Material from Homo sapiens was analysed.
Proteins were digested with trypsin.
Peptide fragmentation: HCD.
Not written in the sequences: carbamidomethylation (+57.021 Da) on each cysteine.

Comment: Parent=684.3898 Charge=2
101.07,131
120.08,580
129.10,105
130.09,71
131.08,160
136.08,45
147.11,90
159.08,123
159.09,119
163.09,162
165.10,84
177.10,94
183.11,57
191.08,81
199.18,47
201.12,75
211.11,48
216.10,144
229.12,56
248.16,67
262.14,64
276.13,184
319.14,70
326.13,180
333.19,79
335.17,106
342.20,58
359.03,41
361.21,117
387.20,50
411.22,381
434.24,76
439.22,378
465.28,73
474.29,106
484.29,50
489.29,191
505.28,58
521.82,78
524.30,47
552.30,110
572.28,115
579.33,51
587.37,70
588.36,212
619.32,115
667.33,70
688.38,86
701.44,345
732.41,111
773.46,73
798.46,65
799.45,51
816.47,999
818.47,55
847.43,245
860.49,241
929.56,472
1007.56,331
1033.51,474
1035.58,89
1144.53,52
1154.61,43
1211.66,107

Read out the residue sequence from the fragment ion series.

Since the precursor at m/z 684.3898 has charge 2+, its neutral mass is 1366.765 Da.

Series: y; read from: C-terminus; start: water plus a proton (19.018):
y1 147.11: +128.09 = K
y2 333.19: +186.08 = W
y3 489.29: +156.10 = R
y4 588.36: +99.07 = V
y5 701.44: +113.08 = L/I
y6 816.47: +115.03 = D
y7 929.56: +113.09 = L/I
Last y ion to MH+: 438.21 = unidentified residues

b ladder as read from the N-terminus, with a proton (1.007) as the base:
b 211.11: +210.10 = unidentified residues
b 326.13: +115.02 = D
b 439.22: +113.09 = L/I
b 552.30: +113.08 = L/I
b 667.33: +115.03 = D
b 1035.58: +368.25 = unidentified residues
Delta mass, final b ion to full peptide (MH+ minus water): 314.18 = a gap, perhaps K + W

The steps fix [210.10 Da]DLLDLVRWK, where a mass stands for residues that they leave open. Leu and Ile weigh the same, so both are written L.

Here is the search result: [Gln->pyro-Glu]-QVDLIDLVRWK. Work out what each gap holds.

Gap 210.10 -> [Gln->pyro-Glu]-QV (210.100)
Total: 1366.761 Da calculated, 1366.765 Da from the precursor.

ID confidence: confident, 99%
Ion assignments: 101.07 -> imm Q; 129.10 -> y1-H2O; 130.09 -> y1-NH3; 147.11 -> y1; 159.09 -> imm W; 183.11 -> a2; 201.12 -> internal-DL-CO; 211.11 -> b2; 229.12 -> internal-DL; 326.13 -> b3; 333.19 -> y2; 342.20 -> internal-DLI; 411.22 -> a4; 439.22 -> b4; 465.28 -> y7^2; 484.29 -> internal-DLVR; 489.29 -> y3; 521.82 -> y8^2; 552.30 -> b5; 579.33 -> y9^2; 588.36 -> y4; 667.33 -> b6; 701.44 -> y5; 798.46 -> y6-H2O; 799.45 -> y6-NH3; 816.47 -> y6; 929.56 -> y7; 1035.58 -> b9